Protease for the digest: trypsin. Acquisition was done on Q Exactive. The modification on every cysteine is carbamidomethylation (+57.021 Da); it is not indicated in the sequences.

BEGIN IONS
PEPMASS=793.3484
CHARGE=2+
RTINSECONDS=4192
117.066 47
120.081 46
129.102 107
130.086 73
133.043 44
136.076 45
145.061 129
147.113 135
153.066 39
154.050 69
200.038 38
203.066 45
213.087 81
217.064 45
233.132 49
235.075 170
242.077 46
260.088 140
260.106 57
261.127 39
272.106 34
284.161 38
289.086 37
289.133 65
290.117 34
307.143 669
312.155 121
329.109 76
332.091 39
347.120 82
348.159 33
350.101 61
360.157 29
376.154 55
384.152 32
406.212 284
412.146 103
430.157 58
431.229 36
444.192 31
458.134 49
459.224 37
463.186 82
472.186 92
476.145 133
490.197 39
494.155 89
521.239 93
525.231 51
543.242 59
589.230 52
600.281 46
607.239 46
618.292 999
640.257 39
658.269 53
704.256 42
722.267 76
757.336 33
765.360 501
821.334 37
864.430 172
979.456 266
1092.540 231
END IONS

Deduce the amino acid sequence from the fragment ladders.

The precursor has m/z 793.3484 and charge 2+, which gives a neutral mass of 1584.682 Da.

y series, read from the C-terminus, beginning at water plus a proton (19.018):
y1 147.113: +128.095 = K
y2 307.143: +160.030 = C(+57.02)
y3 406.212: +99.069 = V
y4 521.239: +115.027 = D
y5 618.292: +97.053 = P
y6 765.360: +147.068 = F
y7 864.430: +99.070 = V
y8 979.456: +115.026 = D
y9 1092.540: +113.084 = L/I
The whole peptide (MH+) lies 493.15 above the last y ion, matching a stretch that the mass alone does not identify

Take a proton (1.007) as the start and read the b series from the N-terminus:
b2 145.061: +144.054 = possibly G + S
b3 260.088: +115.027 = D
b4 347.120: +87.032 = S
b5 494.155: +147.035 = M(+15.99)
b6 607.239: +113.084 = L/I
b7 722.267: +115.028 = D
b8 821.334: +99.067 = V

From these steps alone: [144.054]DSM[Oxidation]LDVFPDVCK. Read L as L or I.

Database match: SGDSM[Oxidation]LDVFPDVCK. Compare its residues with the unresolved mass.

- SG: calculated 144.053, observed 144.054
Whole peptide: calculated 1584.680 Da, measured 1584.682.

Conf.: 99%
Matched peaks: a2 = 117.066, imm. F = 120.081, y1-H2O = 129.102, y1-NH3 = 130.086, imm. C(cam) = 133.043, b2 = 145.061, y1 = 147.113, int DS = 203.066, int PD = 213.087, int SM[Oxidation]-H2O = 217.064, int M[Oxidation]L-CO = 233.132, int SM[Oxidation] = 235.075, b3-H2O = 242.077, b3 = 260.088, int VC = 260.106, int M[Oxidation]L = 261.127, y2-H2O = 289.133, y2-NH3 = 290.117, y2 = 307.143, int PDV = 312.155, b4-H2O = 329.109, int DSM[Oxidation]-H2O = 332.091, b4 = 347.120, int SM[Oxidation]L = 348.159, int DSM[Oxidation] = 350.101, int FPD = 360.157, int M[Oxidation]LD = 376.154, y3 = 406.212, b5-CH4SO = 430.157, int DVFP = 459.224, int DSM[Oxidation]L = 463.186, int PDVC = 472.186, b5-H2O = 476.145, b5 = 494.155, y4 = 521.239, b6-CH4SO = 543.242, b6-H2O = 589.230, y5-H2O = 600.281, b6 = 607.239, y5 = 618.292, b7-CH4SO = 658.269, b7-H2O = 704.256, b7 = 722.267, b8-CH4SO = 757.336, y6 = 765.360, b8 = 821.334, y7 = 864.430, y8 = 979.456, y9 = 1092.540